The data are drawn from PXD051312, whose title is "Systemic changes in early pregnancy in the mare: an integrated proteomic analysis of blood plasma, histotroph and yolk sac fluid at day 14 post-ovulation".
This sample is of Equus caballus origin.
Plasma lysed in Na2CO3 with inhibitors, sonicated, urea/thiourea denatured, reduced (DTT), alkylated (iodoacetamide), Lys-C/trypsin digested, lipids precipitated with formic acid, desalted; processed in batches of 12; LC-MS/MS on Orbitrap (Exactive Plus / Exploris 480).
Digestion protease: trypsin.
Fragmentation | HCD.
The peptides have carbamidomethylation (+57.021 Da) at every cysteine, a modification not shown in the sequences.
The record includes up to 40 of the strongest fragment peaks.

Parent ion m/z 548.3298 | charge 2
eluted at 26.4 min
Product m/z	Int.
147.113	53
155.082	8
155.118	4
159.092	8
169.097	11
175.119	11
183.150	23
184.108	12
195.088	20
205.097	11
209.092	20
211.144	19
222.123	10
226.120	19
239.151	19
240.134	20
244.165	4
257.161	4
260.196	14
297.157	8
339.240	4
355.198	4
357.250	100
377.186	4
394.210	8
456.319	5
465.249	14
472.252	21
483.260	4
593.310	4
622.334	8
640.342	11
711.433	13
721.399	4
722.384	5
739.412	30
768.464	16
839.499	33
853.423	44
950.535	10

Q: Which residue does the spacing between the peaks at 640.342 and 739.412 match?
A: The difference is 99.070, which corresponds to valine (V), residue mass 99.068.

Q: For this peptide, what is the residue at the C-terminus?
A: Lysine (K)

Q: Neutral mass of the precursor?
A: The m/z less the proton mass (1.00728), all multiplied by 2, is 1094.645 Da.

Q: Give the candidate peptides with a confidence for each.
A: KQAGPASVPLK (confidence 0.99)

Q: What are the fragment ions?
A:
147.113 → y1
155.082 → int GP
169.097 → int PA
183.150 → int PL-CO
211.144 → int PL
226.120 → int AGP
239.151 → b2-H2O
240.134 → b2-NH3
257.161 → b2
260.196 → y2
297.157 → int AGPA
339.240 → y3-H2O
355.198 → int PASV
357.250 → y3
456.319 → y4
465.249 → b5-NH3
622.334 → b7-H2O
640.342 → b7
721.399 → b8-H2O
722.384 → b8-NH3
739.412 → b8
768.464 → y8
839.499 → y9
950.535 → y10-NH3

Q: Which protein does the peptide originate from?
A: Protein disulfide-isomerase (PDIA3, A0A9L0SBW6), residues 130 to 140; it is shared, with other genes numbering 1.

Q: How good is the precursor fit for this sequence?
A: The m/z should be 548.3297 in theory, so the error is +0.2 ppm.

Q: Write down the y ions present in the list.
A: y1, y2, y3, y4, y8 and y9.